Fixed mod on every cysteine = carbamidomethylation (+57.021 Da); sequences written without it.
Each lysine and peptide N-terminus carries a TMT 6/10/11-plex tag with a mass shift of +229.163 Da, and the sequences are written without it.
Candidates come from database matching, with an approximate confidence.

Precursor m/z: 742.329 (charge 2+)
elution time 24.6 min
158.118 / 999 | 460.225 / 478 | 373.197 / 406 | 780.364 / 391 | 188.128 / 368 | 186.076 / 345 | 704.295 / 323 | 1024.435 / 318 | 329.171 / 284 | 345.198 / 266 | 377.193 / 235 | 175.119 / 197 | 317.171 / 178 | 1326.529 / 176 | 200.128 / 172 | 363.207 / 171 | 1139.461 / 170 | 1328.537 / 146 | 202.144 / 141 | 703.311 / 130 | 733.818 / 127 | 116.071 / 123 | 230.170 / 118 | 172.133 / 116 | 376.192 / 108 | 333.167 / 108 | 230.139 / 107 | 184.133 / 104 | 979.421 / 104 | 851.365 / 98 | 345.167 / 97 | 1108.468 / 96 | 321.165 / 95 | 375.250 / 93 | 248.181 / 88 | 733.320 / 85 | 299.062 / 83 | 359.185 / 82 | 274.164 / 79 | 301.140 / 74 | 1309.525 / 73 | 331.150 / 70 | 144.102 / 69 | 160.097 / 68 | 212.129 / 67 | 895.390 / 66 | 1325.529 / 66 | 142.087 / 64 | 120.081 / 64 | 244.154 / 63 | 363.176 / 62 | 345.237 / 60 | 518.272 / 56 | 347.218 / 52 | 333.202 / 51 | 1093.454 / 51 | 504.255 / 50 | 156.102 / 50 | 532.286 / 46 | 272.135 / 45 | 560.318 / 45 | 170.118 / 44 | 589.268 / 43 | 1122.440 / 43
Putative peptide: DN[Deamidated]EDFQESNR
Posterior probability: 99%
Formula: C57[13C]4H91N16[15N]O26
Calculated monoisotopic mass: 1482.6426 Da
Bond coverage: 8 of 9
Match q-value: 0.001
Species: Mus musculus
Measured neutral mass: 1482.643 Da
What each peak is: 120.081 [Imm-F], 175.119 [y1], 230.170 [cleaved tag], 272.135 [y2-NH3], 345.198 [b1], 376.192 [y3], 460.225 [b2], 589.268 [b3], 704.295 [b4], 733.320 [prec-H2O(2+)], 733.818 [prec-NH3(2+)], 780.364 [y6], 851.365 [b5], 895.390 [y7], 979.421 [b6], 1024.435 [y8], 1108.468 [b7], 1122.440 [y9-NH3], 1139.461 [y9]

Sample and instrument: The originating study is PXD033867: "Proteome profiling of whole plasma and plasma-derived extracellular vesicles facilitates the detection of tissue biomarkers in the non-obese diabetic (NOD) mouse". Organism(s): Mus musculus. Protease for the digest: trypsin. Instrument: Q Exactive HF (fragmentation by HCD).